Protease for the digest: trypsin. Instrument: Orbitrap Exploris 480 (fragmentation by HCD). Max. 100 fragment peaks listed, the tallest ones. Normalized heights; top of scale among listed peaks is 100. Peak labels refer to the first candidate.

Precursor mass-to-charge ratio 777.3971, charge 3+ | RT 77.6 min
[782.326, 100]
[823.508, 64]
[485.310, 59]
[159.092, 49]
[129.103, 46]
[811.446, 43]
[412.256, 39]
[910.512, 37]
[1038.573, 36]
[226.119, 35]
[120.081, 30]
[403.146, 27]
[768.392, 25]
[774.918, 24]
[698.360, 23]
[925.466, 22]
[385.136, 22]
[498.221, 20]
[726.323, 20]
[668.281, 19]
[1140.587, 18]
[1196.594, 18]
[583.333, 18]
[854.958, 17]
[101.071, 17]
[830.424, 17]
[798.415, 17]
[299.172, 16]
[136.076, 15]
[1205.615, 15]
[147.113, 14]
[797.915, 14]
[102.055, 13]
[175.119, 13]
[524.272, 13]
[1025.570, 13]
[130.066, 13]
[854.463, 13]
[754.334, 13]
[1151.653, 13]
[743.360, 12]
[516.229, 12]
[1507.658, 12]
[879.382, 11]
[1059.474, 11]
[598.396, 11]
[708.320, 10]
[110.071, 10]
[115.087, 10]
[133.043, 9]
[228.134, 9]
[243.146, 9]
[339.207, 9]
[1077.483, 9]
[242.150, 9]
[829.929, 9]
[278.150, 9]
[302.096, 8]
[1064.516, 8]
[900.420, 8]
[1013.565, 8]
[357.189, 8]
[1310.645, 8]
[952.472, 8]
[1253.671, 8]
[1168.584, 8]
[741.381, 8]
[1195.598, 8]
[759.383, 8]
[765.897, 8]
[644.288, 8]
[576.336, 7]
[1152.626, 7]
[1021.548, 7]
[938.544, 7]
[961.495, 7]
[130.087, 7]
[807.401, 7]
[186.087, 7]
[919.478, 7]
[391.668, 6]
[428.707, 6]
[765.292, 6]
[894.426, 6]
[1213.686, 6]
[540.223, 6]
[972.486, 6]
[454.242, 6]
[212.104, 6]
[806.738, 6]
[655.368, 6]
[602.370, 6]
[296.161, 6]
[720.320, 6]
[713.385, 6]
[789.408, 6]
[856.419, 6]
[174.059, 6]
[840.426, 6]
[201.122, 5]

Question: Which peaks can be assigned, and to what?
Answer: 147.11: y1 | 485.31: y4 | 598.40: y5 | 823.51: y7 | 412.26: y7++ | 938.54: y8 | 1025.57: y9 | 1140.59: y10 | 1253.67: y11 | 774.92: y14++ | 174.06: b1 | 540.22: b4 | 668.28: b5 | 782.33: b6 | 391.67: b6++ | 879.38: b7 | 1077.48: b9 | 1507.66: b13 | 754.33: b13++ | 129.10: y1-H2O | 130.09: y1-NH3 | 765.29: b6-NH3 | 1059.47: b9-H2O | 644.29: b11-H2O++ | 278.15: PPT-H2O internal | 296.16: PPT internal | 339.21: PQL internal | 524.27: PPTLD internal | 101.07: imm. Q | 110.07: imm. H

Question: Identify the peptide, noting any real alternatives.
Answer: [Acetyl]-MQTHQNPPTLDSDPQLPQIK
Confidence in the match: 90%

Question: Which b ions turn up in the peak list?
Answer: b1, b4, b5, b6, b7, b9 and b13.

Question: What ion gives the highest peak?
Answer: The peak at m/z 782.326 comes from b6, that is, the first 6 residues (MQTHQN), charge 1+.